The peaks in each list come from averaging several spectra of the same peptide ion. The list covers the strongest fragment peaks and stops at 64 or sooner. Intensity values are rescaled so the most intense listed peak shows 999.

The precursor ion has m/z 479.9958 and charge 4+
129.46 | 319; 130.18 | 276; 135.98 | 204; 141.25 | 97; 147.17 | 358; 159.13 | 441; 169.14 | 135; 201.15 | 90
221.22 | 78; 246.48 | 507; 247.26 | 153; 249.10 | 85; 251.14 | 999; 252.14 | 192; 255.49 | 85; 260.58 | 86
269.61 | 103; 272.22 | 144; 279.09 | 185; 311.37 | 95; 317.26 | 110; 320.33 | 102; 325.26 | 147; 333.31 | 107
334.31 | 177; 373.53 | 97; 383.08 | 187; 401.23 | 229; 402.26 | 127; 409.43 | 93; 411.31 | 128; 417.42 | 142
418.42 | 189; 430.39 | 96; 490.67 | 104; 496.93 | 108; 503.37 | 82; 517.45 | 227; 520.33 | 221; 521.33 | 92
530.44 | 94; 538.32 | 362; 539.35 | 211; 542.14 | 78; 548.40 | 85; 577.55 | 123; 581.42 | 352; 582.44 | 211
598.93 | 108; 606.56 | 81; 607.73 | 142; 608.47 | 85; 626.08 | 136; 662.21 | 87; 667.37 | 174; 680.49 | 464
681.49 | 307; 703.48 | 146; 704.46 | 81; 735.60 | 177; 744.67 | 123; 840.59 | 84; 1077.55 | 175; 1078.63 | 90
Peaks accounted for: 130.18 is y1-NH3 | 147.17 is y1 | 159.13 is immonium W | 201.15 is b3²⁺ | 317.26 is y3 | 334.31 is b5²⁺ | 401.23 is b3 | 418.42 is b7²⁺ | 430.39 is y4 | 517.45 is y5 | 520.33 is b4-H2O | 530.44 is b9-H2O²⁺ | 538.32 is b4 | 542.14 is y9²⁺ | 577.55 is y10²⁺ | 598.93 is b10-H2O²⁺ | 626.08 is y11²⁺ | 667.37 is b5 | 703.48 is y6 | 704.46 is y6 isotope | 735.60 is b12-H2O²⁺ | 744.67 is b12²⁺ | 840.59 is y7 | 1077.55 is b9 | 1078.63 is b9 isotope
Putative IDs: {"EDRHEPALEHWSLAVK": "98%"}
Modifications: none; Theoretical neutral mass: 1915.9541 Da; Intensity explained: 38%; Bonds covered: 11 of 15

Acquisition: The sample originates from Zea mays. Fragmentation type: HCD. Expect fragment mass errors of up to 0.5 m/z.